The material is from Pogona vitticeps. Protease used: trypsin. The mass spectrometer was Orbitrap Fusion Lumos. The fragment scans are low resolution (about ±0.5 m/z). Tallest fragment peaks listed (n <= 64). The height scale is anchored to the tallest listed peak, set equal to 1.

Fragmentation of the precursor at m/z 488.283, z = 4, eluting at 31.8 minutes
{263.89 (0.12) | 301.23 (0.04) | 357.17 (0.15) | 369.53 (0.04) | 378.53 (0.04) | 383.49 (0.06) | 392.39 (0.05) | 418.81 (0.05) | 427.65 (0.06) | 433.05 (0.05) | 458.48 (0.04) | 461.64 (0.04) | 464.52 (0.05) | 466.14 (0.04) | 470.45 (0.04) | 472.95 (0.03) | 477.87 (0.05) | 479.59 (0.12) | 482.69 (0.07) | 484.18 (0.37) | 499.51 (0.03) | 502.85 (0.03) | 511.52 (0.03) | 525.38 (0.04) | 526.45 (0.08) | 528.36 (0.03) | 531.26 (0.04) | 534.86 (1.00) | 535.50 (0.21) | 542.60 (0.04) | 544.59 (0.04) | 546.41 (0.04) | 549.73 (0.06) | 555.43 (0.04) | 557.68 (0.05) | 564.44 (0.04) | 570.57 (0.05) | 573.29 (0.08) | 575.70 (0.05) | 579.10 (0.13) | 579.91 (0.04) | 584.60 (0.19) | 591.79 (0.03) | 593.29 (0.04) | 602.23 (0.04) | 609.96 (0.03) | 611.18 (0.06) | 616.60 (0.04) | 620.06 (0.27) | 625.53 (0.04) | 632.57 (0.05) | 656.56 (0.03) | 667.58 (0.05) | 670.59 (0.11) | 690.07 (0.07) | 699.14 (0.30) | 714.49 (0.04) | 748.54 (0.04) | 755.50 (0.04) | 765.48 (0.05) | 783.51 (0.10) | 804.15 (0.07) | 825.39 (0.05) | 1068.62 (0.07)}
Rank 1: SKKPIGTAVPQRTSPTGPK, 99%
Chemical formula: C85H148N26O26
Calculated mass: 1949.1058 Da
Intensity explained: 53%
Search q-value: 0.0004
Protein: Microtubule-associated protein RP/EB family member 3 isoform X1 (MAPRE3, A0ABM5F8L7)
Taxon: Pogona vitticeps
Neutral mass: 1949.103 Da
Order not fixed by the main ion series: S1-K2, P4-I5, P10-R12, T13-T16, G17-K19
Identified fragments: y3 301.23 | y10 3+ or b7 2+ 357.17 | parent-H2O 4+ 484.18 | y10 2+ 534.86 | y17 3+ 579.10 | y11 2+ 584.60 | y12 2+ 620.06 | b12 2+ 632.57 | y13 2+ 670.59 | y14 2+ 699.14 | b8-H2O 765.48 | b8 783.51 | y16 2+ 804.15 | y10 1068.62